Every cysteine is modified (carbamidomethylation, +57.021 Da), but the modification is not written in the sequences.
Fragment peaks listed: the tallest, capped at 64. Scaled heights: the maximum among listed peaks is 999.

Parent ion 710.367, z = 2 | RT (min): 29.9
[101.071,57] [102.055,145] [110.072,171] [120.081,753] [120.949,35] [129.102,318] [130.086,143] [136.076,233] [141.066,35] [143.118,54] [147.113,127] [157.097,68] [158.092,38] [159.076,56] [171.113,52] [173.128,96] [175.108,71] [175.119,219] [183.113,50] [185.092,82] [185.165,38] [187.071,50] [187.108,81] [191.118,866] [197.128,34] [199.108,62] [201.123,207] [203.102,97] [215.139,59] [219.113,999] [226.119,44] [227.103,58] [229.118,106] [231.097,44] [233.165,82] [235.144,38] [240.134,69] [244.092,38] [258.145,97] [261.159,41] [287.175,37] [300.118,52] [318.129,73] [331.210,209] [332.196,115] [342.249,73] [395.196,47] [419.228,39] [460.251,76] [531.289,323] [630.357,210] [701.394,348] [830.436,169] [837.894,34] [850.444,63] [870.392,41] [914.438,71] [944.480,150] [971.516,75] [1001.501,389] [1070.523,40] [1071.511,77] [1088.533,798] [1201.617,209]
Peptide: AFLSGNEAVAEGVR
Conf.: secure, 99%
Molecular formula: C61H98N18O21
Bonds covered: 11 of 13
From protein: Pyruvate flavodoxin/ferredoxin oxidoreductase domain protein (Cthe_2796, A3DJ66)
Organism: Acetivibrio thermocellus
Measured neutral mass: 1418.719 Da
Stretches of unproven order: A1-F2, G12-V13
Assigned peaks:
[101.071,57](?) [102.055,145](imm E) [110.072,171](?) [120.081,753](imm F) [120.949,35](?) [129.102,318](GV-CO internal) [130.086,143](?) [136.076,233](?) [141.066,35](?) [143.118,54](AV-CO internal) [147.113,127](?) [157.097,68](GV internal) [158.092,38](y1-NH3) [159.076,56](EG-CO internal) [171.113,52](AV internal) [173.128,96](LS-CO internal) [175.108,71](?) [175.119,219](y1) [183.113,50](LS-H2O internal) [185.092,82](?) [185.165,38](?) [187.071,50](EG internal) [187.108,81](?) [191.118,866](a2) [197.128,34](?) [199.108,62](?) [201.123,207](LS internal) [203.102,97](?) [215.139,59](?) [219.113,999](b2) [226.119,44](?) [227.103,58](?) [229.118,106](?) [231.097,44](?) [233.165,82](FL-CO internal) [235.144,38](?) [240.134,69](LSG-H2O internal) [244.092,38](NE internal) [258.145,97](LSG internal) [261.159,41](FL internal) [287.175,37](?) [300.118,52](?) [318.129,73](?) [331.210,209](y3) [332.196,115](b3) [342.249,73](?) [395.196,47](?) [419.228,39](b4) [460.251,76](y4) [531.289,323](y5) [630.357,210](y6) [701.394,348](y7) [830.436,169](y8) [837.894,34](?) [850.444,63](?) [870.392,41](?) [914.438,71](?) [944.480,150](y9) [971.516,75](?) [1001.501,389](y10) [1070.523,40](y11-H2O) [1071.511,77](b11-H2O) [1088.533,798](y11) [1201.617,209](y12)

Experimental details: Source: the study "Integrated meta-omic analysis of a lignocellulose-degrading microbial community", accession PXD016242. A cellulose-degrading, methane-producing microbial consortium (SEM1b) enriched from a biogas reactor was grown on spruce cellulose and sampled over its life cycle at eight time points in triplicate flasks. Metaproteomics, with metatranscriptomics and metabolomics, was used to estimate absolute protein and RNA levels and protein-to-RNA ratios per population over time. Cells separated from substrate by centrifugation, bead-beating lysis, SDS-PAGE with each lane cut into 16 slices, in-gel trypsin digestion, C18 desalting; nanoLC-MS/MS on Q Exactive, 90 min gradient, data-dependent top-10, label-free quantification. The sample: organism: SEM1b microbial consortium (Ruminiclostridium thermocellum, Coprothermobacter proteolyticus, Methanothermobacter thermautotrophicus and others); material: cells from culture; medium: spruce cellulose medium; time: 23 h. Cleaved with trypsin. Data were collected with HCD fragmentation on Q Exactive.